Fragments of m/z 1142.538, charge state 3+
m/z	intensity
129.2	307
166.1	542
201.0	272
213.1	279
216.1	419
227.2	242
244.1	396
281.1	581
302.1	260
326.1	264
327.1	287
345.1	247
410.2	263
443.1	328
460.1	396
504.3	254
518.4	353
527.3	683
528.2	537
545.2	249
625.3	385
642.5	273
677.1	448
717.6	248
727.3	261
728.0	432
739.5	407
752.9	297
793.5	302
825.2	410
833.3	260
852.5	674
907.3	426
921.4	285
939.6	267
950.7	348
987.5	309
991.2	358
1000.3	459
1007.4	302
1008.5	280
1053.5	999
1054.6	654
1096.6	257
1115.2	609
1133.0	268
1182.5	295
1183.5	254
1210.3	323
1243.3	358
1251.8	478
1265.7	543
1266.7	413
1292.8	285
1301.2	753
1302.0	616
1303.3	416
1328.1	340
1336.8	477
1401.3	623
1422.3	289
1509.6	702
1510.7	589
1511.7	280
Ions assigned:
- 166.1: y1
- 281.1: y2
- 410.2: y3
- 625.3: y5
- 825.2: y7
- 739.5: b6
- 852.5: b7
- 939.6: b8
- 1053.5: b9
- 527.3: b9²⁺
- 1265.7: b11
- 677.1: b12²⁺
- 727.3: b13²⁺
- 833.3: b15²⁺
- 907.3: b16²⁺
- 950.7: b17²⁺
- 1000.3: b18²⁺
- 1115.2: b20²⁺
- 1251.8: b23²⁺
- 1301.2: b24²⁺
- 1336.8: b25²⁺
- 1401.3: b26²⁺
- 1054.6: b9 iso1
- 1266.7: b11 iso1
Interpretation: KVRELLLSNPN(deam)STPDFSVDDSEGVAETNEDF [tentative, 60%] or KVRELLLSN(deam)PNSTPDFSVDDSEGVAETNEDF [doubtful, 35%]
The site of the modification is ambiguous.

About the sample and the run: Enzyme: trypsin. Spectra were acquired by HCD fragmentation; the instrument was Orbitrap Fusion. Expect fragment mass errors of up to 0.5 m/z.